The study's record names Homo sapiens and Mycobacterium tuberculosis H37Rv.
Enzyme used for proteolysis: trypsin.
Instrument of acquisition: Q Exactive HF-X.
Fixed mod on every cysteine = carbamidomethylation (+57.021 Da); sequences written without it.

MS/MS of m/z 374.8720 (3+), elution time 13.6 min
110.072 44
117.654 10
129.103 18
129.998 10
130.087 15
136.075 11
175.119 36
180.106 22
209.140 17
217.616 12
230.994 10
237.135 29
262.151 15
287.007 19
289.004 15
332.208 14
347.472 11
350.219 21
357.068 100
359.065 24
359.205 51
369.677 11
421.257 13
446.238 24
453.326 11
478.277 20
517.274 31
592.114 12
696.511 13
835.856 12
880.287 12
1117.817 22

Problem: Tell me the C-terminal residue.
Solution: Arginine (R)

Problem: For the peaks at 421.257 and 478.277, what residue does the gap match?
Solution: The step is 57.020; glycine (G) has residue mass 57.021 and matches it.

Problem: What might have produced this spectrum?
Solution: HVIAGQASPSR
Estimated probability: 99%

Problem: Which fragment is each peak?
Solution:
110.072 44 imm. H
117.654 10 ?
129.103 18 ?
129.998 10 ?
130.087 15 ?
136.075 11 ?
175.119 36 y_1
180.106 22 y_3++
209.140 17 a_2
217.616 12 ?
230.994 10 ?
237.135 29 b_2
262.151 15 y_2
287.007 19 ?
289.004 15 ?
332.208 14 b_3-H2O
347.472 11 ?
350.219 21 b_3
357.068 100 ?
359.065 24 ?
359.205 51 y_3
369.677 11 ?
421.257 13 b_4
446.238 24 y_4
453.326 11 ?
478.277 20 b_5
517.274 31 y_5
592.114 12 ?
696.511 13 ?
835.856 12 ?
880.287 12 ?
1117.817 22 ?

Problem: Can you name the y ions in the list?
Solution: y1, y2, y3, y4 and y5.

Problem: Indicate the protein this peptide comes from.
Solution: Cell surface glycolipoprotein MPT83 (mpt83, P9WNF3, Mycobacterium tuberculosis), residues 157 to 167.